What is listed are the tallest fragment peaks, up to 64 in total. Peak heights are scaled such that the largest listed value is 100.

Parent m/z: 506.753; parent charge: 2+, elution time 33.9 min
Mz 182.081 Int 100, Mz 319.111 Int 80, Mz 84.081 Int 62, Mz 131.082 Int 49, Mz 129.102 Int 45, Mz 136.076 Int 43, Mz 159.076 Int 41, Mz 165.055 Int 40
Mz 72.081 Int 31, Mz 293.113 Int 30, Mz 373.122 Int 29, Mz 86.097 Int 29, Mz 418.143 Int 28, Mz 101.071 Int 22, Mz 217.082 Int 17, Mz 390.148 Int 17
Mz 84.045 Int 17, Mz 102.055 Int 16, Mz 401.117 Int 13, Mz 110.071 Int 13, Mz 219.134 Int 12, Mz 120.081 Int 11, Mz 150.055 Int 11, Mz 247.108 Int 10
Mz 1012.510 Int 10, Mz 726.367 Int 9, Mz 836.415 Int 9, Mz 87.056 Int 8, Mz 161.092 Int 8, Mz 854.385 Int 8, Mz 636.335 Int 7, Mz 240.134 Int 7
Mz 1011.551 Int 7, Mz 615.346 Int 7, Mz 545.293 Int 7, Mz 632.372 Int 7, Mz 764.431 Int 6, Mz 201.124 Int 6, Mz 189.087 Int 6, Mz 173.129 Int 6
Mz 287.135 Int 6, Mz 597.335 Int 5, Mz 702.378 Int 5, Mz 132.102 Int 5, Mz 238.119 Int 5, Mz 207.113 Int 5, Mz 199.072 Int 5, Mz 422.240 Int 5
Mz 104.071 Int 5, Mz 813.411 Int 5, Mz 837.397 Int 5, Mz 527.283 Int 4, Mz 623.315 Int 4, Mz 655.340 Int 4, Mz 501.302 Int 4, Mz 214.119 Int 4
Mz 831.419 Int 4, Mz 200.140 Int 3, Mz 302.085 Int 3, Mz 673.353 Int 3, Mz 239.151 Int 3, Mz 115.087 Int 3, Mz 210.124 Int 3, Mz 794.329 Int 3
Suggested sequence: SAQKSLSEY (confidence 0.99)
Formula: C43H69N11O17 | Share of listed intensity explained: 47% | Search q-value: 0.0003 | Protein: DNA-directed RNA polymerase II subunit RPB1 (POLR2A, P24928) | Taxon: Homo sapiens
Labelled peaks: 182.081 y1 | 84.081 imm K-NH3 | 131.082 a2 | 136.076 imm Y | 159.076 b2 | 293.113 y2-H2O | 86.097 imm L/I | 101.071 imm Q | 84.045 imm E-H2O | 102.055 imm E | 726.367 y6 | 836.415 y7-H2O | 615.346 b6 | 287.135 b3 | 597.335 b6-H2O | 702.378 b7 | 813.411 b8-H2O | 837.397 y7-NH3 | 831.419 b8

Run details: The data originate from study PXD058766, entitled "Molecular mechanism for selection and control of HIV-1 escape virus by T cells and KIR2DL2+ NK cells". The study covers Homo sapiens and Human immunodeficiency virus 1. Experimental condition: strain: CD4.221-C*12:02; material: B lymphoblastoid cells; treatment: HIV-1 NL4-3 PolV472A infection; genotype: virus Pol V472A mutant; time: 3 days post infection; extract: HLA class I peptides (W6/32 immunoprecipitation); fraction: even fraction pool. No protease step here; the peptides were measured undigested. Instrument for these spectra: Q Exactive HF.